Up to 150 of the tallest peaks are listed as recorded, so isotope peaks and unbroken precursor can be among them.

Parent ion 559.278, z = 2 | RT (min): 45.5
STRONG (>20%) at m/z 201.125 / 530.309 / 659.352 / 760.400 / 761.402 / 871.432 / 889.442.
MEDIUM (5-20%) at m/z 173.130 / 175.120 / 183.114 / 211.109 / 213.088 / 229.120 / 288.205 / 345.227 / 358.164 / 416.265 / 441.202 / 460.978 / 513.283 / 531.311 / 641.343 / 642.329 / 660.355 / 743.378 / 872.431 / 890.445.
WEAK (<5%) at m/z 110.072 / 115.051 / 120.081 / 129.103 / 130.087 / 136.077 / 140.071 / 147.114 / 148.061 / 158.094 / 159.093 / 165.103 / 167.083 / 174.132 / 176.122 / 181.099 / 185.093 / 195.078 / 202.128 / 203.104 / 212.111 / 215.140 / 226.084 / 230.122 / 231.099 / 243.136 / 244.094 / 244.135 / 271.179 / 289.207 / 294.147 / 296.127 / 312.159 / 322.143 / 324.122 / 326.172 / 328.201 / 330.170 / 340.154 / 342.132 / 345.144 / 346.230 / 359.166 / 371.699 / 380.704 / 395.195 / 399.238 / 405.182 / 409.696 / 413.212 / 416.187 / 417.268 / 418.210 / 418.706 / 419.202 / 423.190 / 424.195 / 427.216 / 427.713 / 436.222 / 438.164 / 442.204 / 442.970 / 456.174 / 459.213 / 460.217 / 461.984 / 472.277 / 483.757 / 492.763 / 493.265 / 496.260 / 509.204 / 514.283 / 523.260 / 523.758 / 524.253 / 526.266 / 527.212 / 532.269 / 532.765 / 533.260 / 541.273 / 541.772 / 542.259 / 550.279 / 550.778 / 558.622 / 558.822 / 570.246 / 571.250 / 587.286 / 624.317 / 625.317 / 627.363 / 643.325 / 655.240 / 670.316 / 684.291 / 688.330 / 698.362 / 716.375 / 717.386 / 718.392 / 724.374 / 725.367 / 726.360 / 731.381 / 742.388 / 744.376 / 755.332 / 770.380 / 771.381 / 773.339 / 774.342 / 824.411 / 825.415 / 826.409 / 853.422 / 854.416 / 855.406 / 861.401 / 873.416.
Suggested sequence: (fo)-SLETENAGLR
Probability: 85%
Competing matches: something unlisted 15%
Modified residues: formylation on the N-terminus | Formula: C45H76N14O19 | Monoisotopic mass: 1116.5411 Da | Explained intensity: 78% | Backbone bonds with an ion: 8 of 9 | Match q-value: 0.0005 | Stretches of unproven order: S1-L2
Annotated peaks: 158.094 = y1-NH3, 175.120 = y1, 176.122 = y1 isotope, 201.125 = a2, 202.128 = a2 isotope, 203.104 = int(ET-CO), 211.109 = b2-H2O, 212.111 = b2-H2O isotope, 213.088 = int(ET-H2O), 215.140 = int(LE-CO), 226.084 = int(EN-H2O), 229.120 = b2, 230.122 = b2 isotope, 231.099 = int(ET), 243.136 = int(LE), 244.094 = int(EN), 271.179 = y2-NH3, 288.205 = y2, 289.207 = y2 isotope, 328.201 = y3-NH3, 330.170 = a3, 340.154 = b3-H2O, 345.144 = int(TEN), 345.227 = y3, 346.230 = y3 isotope, 358.164 = b3, 359.166 = b3 isotope, 371.699 = y7-H2O^2, 380.704 = y7^2, 399.238 = y4-NH3, 416.265 = y4, 417.268 = y4 isotope, 436.222 = y8-H2O^2, 441.202 = b4-H2O, 442.204 = b4-H2O isotope, 459.213 = b4, 460.217 = b4 isotope, 492.763 = y9-H2O^2, 493.265 = y9-H2O^2 isotope, 513.283 = y5-NH3, 514.283 = y5-NH3 isotope, 530.309 = y5, 531.311 = y5 isotope, 550.279 = precursor-H2O^2, 550.778 = precursor-H2O^2 isotope, 570.246 = b5-H2O, 571.250 = b5-H2O isotope, 641.343 = y6-H2O, 642.329 = y6-NH3, 659.352 = y6, 660.355 = y6 isotope, 684.291 = b6-H2O, 742.388 = y7-H2O, 743.378 = y7-NH3, 744.376 = y7-NH3 isotope, 755.332 = b7-H2O, 760.400 = y7, 761.402 = y7 isotope, 773.339 = b7, 774.342 = b7 isotope, 871.432 = y8-H2O, 872.431 = y8-H2O isotope, 889.442 = y8, 890.445 = y8 isotope

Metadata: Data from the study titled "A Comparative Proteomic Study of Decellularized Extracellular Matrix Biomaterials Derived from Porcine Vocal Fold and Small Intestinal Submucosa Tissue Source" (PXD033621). Source species: Sus scrofa. Experimental condition: material: vocal fold; treatment: decellularized. Protein digestion was performed with trypsin. Acquisition was done on Orbitrap Fusion.